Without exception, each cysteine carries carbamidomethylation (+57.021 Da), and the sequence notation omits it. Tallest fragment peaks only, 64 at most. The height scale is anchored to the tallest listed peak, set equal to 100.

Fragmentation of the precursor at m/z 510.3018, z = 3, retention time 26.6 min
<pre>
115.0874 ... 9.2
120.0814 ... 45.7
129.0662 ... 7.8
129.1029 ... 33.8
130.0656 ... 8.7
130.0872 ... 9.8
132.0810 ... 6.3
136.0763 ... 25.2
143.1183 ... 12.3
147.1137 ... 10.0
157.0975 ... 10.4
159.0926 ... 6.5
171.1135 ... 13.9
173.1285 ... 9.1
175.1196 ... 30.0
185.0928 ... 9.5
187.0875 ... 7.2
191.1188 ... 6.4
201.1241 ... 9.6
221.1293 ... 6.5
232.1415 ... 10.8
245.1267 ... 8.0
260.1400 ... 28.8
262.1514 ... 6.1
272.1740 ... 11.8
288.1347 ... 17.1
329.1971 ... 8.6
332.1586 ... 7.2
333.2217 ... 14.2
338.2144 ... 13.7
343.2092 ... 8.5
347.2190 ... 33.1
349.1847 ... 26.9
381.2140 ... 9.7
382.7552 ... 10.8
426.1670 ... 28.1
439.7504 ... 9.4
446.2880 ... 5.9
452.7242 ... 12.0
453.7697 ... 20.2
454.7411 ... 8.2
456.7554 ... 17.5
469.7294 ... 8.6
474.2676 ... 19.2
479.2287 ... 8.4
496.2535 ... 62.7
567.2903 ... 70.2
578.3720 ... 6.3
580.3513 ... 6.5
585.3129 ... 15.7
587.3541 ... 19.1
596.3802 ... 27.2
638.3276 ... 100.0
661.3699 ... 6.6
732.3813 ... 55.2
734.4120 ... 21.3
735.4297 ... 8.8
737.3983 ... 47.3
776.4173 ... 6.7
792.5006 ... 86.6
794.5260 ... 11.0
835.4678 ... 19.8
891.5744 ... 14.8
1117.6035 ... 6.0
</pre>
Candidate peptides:
- IGIKPSPVVAAFSSR	almost certain
Modifications: none; Formula: C70H117N19O19; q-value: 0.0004; Neutral mass: 1527.884 Da
Annotated peaks: 120.0814 is immonium F, 143.1183 is a2+, 157.0975 is PS-CO internal, 171.1135 is b2+, 175.1196 is y1+, 185.0928 is PS internal, 245.1267 is y2-NH3+, 262.1514 is y2+, 332.1586 is y3-NH3+, 338.2144 is b7-H2O++, 347.2190 is b7++, 349.1847 is y3+, 381.2140 is PSPV internal, 446.2880 is b9++, 479.2287 is y4-NH3+, 496.2535 is y4+, 567.2903 is y5+, 578.3720 is b6-H2O+, 596.3802 is b6+, 638.3276 is y6+, 737.3983 is y7+, 792.5006 is b8+, 891.5744 is b9+, 1117.6035 is y11+

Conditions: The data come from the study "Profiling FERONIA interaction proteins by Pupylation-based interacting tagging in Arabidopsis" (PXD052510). The sample comes from Arabidopsis thaliana. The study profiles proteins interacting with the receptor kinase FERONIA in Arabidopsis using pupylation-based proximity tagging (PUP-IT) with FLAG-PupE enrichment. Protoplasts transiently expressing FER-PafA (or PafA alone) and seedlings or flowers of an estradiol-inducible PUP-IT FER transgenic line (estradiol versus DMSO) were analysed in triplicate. Digested with trypsin. Instrument and fragmentation method: Orbitrap Fusion Lumos, HCD.